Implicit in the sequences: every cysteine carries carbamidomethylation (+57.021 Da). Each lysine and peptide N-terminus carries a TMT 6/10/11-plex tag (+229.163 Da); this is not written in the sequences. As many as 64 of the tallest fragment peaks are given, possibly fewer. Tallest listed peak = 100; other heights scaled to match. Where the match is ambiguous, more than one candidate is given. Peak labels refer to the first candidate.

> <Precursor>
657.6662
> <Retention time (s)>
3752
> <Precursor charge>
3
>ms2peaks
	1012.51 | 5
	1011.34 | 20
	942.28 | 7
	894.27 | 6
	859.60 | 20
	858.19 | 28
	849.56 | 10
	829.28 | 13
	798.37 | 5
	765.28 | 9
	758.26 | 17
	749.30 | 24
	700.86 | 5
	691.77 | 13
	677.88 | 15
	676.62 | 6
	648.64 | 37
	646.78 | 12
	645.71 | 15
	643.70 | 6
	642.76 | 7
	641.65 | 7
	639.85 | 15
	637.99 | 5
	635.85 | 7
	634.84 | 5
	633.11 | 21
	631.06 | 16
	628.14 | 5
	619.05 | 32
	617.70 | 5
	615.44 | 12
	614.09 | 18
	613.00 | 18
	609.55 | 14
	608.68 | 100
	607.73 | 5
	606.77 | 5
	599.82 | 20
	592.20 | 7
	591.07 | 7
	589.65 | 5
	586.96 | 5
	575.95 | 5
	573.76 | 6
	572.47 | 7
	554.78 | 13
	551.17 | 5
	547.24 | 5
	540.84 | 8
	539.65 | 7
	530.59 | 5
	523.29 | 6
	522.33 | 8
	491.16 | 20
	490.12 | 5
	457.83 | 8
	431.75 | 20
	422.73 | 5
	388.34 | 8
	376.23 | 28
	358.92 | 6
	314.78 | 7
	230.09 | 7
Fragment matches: 376.23 -> y1 +K, 491.16 -> y2 +D, 765.28 -> y4 +HH, 431.75 -> y5++ +P, 490.12 -> b2 +EM, 619.05 -> b3 +E, 829.28 -> b5 +PL, 942.28 -> b6 +L, 554.78 -> b8-H3PO4++, 691.77 -> b10-H3PO4++, 749.30 -> b11-H3PO4++, 1011.34 -> b7-H3PO4 or y6-H2O
Rank 1: EMEPLLS(ph)PHHDK (prob. 99%)
Modifications: phosphorylation on S7
Molecular formula: C78[13C]8H138N19[15N]2O27PS
Calculated monoisotopic mass: 1969.9738 Da
Error: +1.5 ppm
Cleavages seen: 8 of 11
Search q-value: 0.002
Measured neutral mass: 1969.977 Da
Residues whose order the peaks leave open: E1-M2, P4-L5

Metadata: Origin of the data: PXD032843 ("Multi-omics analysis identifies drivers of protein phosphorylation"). organism=Mus musculus. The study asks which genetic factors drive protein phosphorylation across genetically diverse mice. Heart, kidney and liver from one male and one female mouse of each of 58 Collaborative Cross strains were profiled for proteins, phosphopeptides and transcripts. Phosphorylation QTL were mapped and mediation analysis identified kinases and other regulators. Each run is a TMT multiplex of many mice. The sample: strain: Collaborative Cross strains (mixed in multiplex); material: liver; treatment: fasted 6 hours; extract: Fe-NTA phosphopeptide enrichment; multiplexed samples: male and female mice of 58 Collaborative Cross strains plus pooled reference. Proteins were digested with trypsin. Peptide fragmentation: CID. Fragment masses are of low resolution, good to about 0.5 m/z.